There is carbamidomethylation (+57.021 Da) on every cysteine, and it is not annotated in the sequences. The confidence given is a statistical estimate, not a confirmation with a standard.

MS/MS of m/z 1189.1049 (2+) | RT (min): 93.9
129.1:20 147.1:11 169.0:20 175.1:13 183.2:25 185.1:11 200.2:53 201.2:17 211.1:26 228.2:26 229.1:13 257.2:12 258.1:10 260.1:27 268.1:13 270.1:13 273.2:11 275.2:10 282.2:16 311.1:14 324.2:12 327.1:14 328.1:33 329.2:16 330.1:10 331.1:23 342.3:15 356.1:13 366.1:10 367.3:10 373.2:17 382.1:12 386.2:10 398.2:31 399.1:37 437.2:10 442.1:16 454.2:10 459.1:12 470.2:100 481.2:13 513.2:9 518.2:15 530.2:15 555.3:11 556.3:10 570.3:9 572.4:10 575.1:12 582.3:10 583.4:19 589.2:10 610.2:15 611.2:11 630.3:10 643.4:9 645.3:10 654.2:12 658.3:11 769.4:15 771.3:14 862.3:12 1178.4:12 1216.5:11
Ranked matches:
* AQQAMQLM[Oxidation]QEGNYVDALPLLK | firm, 99%
Mods: oxidation on M8 | Formula: C103H169N27O33S2 | Monoisotopic mass: 2376.1818 Da | Precursor error: +5.7 ppm | Share of listed intensity explained: 39% | Bonds covered: 12 of 20 | Measured neutral mass: 2376.195 Da | Order not shown by the fragments: A1-Q2, M8-V14, D15-A16
Assignments: 129.1 = y1-H2O; 147.1 = y1; 200.2 = b2; 260.1 = y2; 311.1 = b3-NH3; 328.1 = b3; 373.2 = y3; 382.1 = b4-NH3; 399.1 = b4; 470.2 = y4; 513.2 = b5-NH3; 530.2 = b5; 583.4 = y5; 630.3 = a6; 658.3 = b6; 769.4 = y7; 771.3 = b7

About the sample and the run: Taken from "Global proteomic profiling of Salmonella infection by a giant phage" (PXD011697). Source species: Salmonella phage SPN3US. Sample details: material: cells; medium: M9CA medium with glucose. Proteolysis was carried out with trypsin. Acquired on Orbitrap Fusion Lumos. Fragment tolerance: 0.5 m/z.